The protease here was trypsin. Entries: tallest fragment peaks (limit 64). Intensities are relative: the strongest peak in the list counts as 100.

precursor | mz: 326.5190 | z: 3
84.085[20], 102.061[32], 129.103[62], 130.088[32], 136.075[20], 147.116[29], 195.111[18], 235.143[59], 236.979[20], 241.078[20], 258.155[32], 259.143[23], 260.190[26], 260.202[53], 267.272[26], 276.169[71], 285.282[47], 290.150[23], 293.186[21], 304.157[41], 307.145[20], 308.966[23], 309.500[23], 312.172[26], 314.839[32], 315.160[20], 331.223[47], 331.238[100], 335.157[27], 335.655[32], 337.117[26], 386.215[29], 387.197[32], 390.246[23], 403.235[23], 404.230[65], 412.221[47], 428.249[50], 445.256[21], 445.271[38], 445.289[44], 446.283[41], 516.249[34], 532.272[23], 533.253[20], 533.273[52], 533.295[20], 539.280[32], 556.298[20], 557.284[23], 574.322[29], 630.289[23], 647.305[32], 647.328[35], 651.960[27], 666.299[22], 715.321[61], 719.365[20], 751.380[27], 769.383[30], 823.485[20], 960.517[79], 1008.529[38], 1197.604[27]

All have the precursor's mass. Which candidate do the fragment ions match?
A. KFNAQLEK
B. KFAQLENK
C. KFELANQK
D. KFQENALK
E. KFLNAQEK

The peptide is KFQENALK (D). Ion types: b and y; matched: 2 for A, 2 for B, 3 for C, 8 for D and 2 for E.

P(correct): 0.95
What each peak is:
129.103 → y1-H2O
130.088 → y1-NH3
147.116 → y1
259.143 → b2-NH3
276.169 → b2
315.160 → b5-H2O^2
331.238 → y3
386.215 → b3-H2O
387.197 → b3-NH3
404.230 → b3
428.249 → y4-NH3
445.271 → y4
516.249 → b4-NH3
533.273 → b4
556.298 → y5-H2O
557.284 → y5-NH3
574.322 → y5
630.289 → b5-NH3
647.305 → b5